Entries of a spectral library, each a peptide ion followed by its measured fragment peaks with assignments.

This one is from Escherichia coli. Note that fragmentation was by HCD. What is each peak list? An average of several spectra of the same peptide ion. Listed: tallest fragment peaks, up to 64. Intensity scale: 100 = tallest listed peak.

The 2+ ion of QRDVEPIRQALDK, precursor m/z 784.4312
110.07:11
112.09:2 imm. R-NH3
129.10:11 y1-H2O
136.08:5
147.11:6 y1
156.08:3
166.06:2
175.12:7
195.11:2
196.10:3
196.24:2
216.10:2
217.12:15
226.12:3
230.11:3
235.12:5
244.13:3 y2-H2O
249.10:5
266.13:9
267.11:5
267.16:2 b2-H2O
268.14:4 b2-NH3
278.15:4
285.17:5 b2
296.16:4
303.18:4
314.17:53
363.18:6 b6^2
400.19:9 b3
545.32:2
573.32:9
585.33:2
588.81:2 b10-NH3^2
611.28:4 b5-NH3
627.37:5
628.30:18 b5
653.87:4 b11^2
654.37:4 b11^2 13C
662.87:4
684.33:4
702.38:12 b12-H2O^2
702.87:19 b12-NH3^2
711.38:98 b12^2
720.38:59
730.36:9
762.37:3
763.40:4
766.41:5
766.92:12
767.40:14
775.43:60 p-H2O^2
775.92:100 p-NH3^2
838.44:14 b7
940.56:9 y8
1168.67:5 y10
1254.62:4
1256.62:10
1283.71:5 y11
Probability: 99%

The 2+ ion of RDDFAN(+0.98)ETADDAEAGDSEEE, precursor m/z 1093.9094
170.08:6
175.12:6
188.09:10
189.09:5 internal SE-CO
199.07:13 internal SE-H2O
217.08:24 internal SE
241.08:27
242.08:6 internal GDS-H2O
244.09:6 internal AGD
259.09:81 y2-H2O
260.09:10 internal GDS
272.14:9 b2
277.10:28 y2
314.10:7
328.11:9
331.12:7 internal AGDS
355.12:8
371.12:16
387.16:30 b3
388.13:10 y3-H2O
406.15:7 y3
424.15:6
442.16:18
461.15:7 internal DSEE
475.17:9 y4-H2O
493.18:10 y4
500.16:13
518.17:16
534.23:19 b4
553.19:6
571.20:13
577.27:9 a5
605.27:52 b5
608.22:5
626.24:7 b11^2
647.22:10 y6-H2O
661.76:8 b12^2
665.23:16 y6
700.24:8
717.28:6 b13-H2O^2
720.29:74 b6
726.28:9 b13^2
736.26:33 y7
847.30:7 y8-H2O
849.34:64 b7
922.40:7
950.38:24 b8
993.43:8 a9
1021.42:31 b9
1136.45:38 b10
1233.47:6 b11-H2O
1251.48:55 b11
1322.51:44 b12
1409.67:39
1424.56:7
1433.55:8 b13-H2O
1451.56:100 b13
1494.60:16 a14
1504.58:6 b14-H2O
1522.59:68 b14
1579.62:21 b15
1694.64:43 b16
1781.68:14 b17
1910.72:20 b18
Probability: 99%

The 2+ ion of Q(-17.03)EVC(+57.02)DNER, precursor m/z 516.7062
101.07:17
102.06:6 imm. E
110.07:37
129.07:9
129.10:100
130.09:21
133.04:18 imm. C(cam)
136.06:16
136.08:12
147.11:41
149.02:5
157.10:40
173.13:100
175.12:40 y1
183.11:13
201.12:28
204.13:13
213.09:16 a2
218.15:6
230.15:6
241.08:15 b2
250.12:5
253.64:6
256.17:31
260.20:20
267.15:10
288.12:6
294.15:18
310.10:11
338.09:7
342.26:7
347.13:13 y5^2
371.19:6
403.19:22
405.18:6
414.27:38
416.20:5
417.25:18
417.30:5
418.20:22 y3
423.19:5
453.12:6
467.22:6
506.27:13
507.70:5 p-H2O^2
522.26:12
533.23:39 y4
578.30:7
616.35:5
630.32:7
648.32:5
676.24:5 y5-NH3
693.26:66 y5
694.25:6 y5 13C
694.35:11
717.35:5
741.37:17
747.39:6
762.45:14
792.33:7 y6
805.37:14
833.49:40
869.44:23
933.44:21
Probability: 99%